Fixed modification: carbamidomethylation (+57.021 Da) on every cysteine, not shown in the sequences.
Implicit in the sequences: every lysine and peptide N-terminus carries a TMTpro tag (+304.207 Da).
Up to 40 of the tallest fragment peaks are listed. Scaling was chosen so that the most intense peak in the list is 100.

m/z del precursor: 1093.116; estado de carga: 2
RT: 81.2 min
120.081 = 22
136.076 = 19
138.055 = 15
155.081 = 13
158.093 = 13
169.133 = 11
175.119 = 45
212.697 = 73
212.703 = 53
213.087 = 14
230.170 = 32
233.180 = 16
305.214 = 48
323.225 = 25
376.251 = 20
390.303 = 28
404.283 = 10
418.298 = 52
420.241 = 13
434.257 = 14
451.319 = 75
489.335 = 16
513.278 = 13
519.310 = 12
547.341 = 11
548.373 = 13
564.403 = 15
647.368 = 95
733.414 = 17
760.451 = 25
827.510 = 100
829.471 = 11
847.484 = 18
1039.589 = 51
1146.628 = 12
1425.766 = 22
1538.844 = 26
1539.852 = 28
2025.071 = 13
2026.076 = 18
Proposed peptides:
1. LNDISLGEPDLLAAGVQR, good, 90%
PTMs: only the fixed ones | Explained intensity: 53% | Bonds covered: 7 of 17 | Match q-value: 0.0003
Peaks accounted for: 827.510 y(8), 647.368 b(3), 418.298 b(1), 1039.589 y(10), 305.214 whole tag, 175.119 y(1), 390.303 a(1), 1539.852 y(15) 13C, 1538.844 y(15), 760.451 b(4), 1425.766 y(14), 847.484 b(5), 213.087 PD internal, 158.093 y(1)-NH3, 513.278 y(5)-NH3, 1146.628 b(8), 829.471 b(5)-H2O

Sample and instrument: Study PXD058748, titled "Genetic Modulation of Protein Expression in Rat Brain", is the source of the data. The sample was sourced from Rattus norvegicus. Recorded for this sample: material: whole brain. Enzymatic digestion was performed using trypsin. Measured on Orbitrap Fusion (HCD).